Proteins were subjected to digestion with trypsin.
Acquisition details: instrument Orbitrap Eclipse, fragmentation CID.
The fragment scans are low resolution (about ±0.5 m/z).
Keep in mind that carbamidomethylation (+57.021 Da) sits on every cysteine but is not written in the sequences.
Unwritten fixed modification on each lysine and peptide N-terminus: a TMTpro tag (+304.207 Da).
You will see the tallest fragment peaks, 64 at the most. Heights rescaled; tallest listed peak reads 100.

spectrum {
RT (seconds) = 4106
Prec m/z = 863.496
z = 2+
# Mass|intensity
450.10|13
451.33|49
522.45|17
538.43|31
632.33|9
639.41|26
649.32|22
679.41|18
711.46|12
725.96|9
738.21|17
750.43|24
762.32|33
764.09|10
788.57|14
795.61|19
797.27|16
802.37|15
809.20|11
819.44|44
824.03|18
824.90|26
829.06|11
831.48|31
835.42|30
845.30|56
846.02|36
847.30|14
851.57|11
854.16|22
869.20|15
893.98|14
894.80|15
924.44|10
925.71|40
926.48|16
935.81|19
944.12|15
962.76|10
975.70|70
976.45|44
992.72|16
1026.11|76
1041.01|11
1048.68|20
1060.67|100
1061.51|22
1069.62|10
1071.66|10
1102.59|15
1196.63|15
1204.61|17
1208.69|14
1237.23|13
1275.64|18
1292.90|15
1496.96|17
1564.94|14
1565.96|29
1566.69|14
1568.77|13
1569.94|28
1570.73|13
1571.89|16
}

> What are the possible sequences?
ESGALVDEVAK (highly likely)

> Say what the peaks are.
{"451.33": "y1", "522.45": "y2", "649.32": "b4", "750.43": "y4", "762.32": "b5", "976.45": "b7", "1204.61": "b9", "1275.64": "b10"}

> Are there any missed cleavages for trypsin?
None.

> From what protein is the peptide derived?
Methionine aminopeptidase 2 (Metap2, O08663), residues 59 to 69.

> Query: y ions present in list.
y1, y2 and y4.

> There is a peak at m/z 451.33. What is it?
The signal at m/z 451.33 is annotated y1: the last residue (K), charge 1+.